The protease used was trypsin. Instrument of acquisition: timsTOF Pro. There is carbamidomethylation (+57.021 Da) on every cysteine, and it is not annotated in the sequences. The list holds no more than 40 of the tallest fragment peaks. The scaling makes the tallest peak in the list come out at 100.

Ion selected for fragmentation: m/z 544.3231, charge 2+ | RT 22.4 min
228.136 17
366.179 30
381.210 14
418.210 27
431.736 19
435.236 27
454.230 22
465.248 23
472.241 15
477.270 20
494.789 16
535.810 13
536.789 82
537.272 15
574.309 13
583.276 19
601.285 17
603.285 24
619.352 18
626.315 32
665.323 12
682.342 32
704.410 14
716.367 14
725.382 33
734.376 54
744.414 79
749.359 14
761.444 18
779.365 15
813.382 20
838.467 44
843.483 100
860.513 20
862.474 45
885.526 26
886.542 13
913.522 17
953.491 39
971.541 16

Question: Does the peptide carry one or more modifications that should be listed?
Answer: No modifications to list.

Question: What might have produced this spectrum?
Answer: VQVGLRPYR, 0.99

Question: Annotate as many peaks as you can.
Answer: b2 (228.136) | y3-NH3 (418.210) | y3 (435.236) | y8++ (494.789) | p-NH3++ (535.810) | y4-NH3 (574.309) | y6-NH3 (744.414) | y6 (761.444) | y7-NH3 (843.483) | y7 (860.513) | b8 (913.522) | y8-NH3 (971.541)

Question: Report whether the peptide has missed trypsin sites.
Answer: There are none.